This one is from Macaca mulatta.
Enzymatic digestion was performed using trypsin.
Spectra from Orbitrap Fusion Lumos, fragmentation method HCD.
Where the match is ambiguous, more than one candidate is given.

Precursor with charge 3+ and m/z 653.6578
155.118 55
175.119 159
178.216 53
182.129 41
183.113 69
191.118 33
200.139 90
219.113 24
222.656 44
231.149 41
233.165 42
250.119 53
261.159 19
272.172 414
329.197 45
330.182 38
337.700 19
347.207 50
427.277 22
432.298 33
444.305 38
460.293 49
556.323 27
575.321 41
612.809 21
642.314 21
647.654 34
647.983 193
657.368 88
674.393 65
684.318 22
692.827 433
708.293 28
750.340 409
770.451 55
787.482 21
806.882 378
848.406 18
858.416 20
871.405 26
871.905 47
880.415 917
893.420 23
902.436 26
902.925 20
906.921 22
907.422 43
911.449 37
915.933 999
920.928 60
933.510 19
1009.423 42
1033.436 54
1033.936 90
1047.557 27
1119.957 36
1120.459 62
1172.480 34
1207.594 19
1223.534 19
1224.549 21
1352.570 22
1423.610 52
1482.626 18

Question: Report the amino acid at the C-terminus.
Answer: It is arginine (R).

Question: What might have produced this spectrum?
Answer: KAFLDC(+57.02)C(+57.02)NYITELRR
Estimated confidence: confident

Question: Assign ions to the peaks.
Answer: 175.119 y(1), 182.129 b(2)-H2O, 183.113 b(2)-NH3, 191.118 internal AF-CO, 200.139 b(2), 219.113 internal AF, 222.656 y(3)^2, 233.165 internal FL-CO, 261.159 internal FL, 329.197 b(3)-H2O, 330.182 b(3)-NH3, 337.700 y(5)^2, 347.207 b(3), 427.277 y(3)-NH3, 432.298 a(4), 444.305 y(3), 460.293 b(4), 556.323 y(4)-NH3, 575.321 b(5), 612.809 y(9)^2, 647.654 prec-H2O^3, 647.983 prec-NH3^3, 657.368 y(5)-NH3, 674.393 y(5), 684.318 y(10)-NH3^2, 692.827 y(10)^2, 750.340 y(11)^2, 770.451 y(6)-NH3, 787.482 y(6), 806.882 y(12)^2, 871.405 y(13)-H2O^2, 871.905 y(13)-NH3^2, 880.415 y(13)^2, 906.921 y(14)-H2O^2, 907.422 y(14)-NH3^2, 915.933 y(14)^2, 933.510 y(7)-NH3, 1009.423 b(8), 1047.557 y(8)-NH3, 1172.480 b(9), 1207.594 y(9)-NH3